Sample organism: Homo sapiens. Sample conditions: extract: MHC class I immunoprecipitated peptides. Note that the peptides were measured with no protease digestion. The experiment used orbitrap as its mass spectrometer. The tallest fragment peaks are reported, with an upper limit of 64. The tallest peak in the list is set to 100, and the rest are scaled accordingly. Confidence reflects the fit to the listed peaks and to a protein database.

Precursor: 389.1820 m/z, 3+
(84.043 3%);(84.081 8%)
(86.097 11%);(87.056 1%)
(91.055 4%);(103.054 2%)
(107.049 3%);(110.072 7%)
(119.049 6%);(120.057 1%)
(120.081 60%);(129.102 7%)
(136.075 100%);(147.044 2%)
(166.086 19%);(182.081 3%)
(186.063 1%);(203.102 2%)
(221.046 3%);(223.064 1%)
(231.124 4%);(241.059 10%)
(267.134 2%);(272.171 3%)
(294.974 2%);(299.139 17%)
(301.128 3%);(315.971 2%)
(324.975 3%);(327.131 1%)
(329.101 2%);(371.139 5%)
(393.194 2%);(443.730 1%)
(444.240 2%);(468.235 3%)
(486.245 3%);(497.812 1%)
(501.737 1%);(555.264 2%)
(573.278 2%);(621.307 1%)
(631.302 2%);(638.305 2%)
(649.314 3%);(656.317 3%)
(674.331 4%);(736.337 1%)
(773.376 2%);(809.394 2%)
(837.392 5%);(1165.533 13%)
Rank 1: YYGKHYSTF - 98%
Modified residues: none
Error: +0.1 ppm
From protein: Ubiquitin carboxyl-terminal hydrolase 54 (USP54, Q70EL1)
Precursor neutral mass: 1164.524 Da
Residues the ladder does not order: G3-H5, Y6-S7
What each peak is:
mz,ion
166.086,y1
267.134,y2
501.737,y8²⁺
327.131,b2
649.314,b5
631.302,b5-H2O
299.139,a2
1165.533,prec
301.128,int. HY
486.245,int. YGKH
84.081,Imm-K-NH3
110.072,Imm-H
120.081,Imm-F
136.075,Imm-Y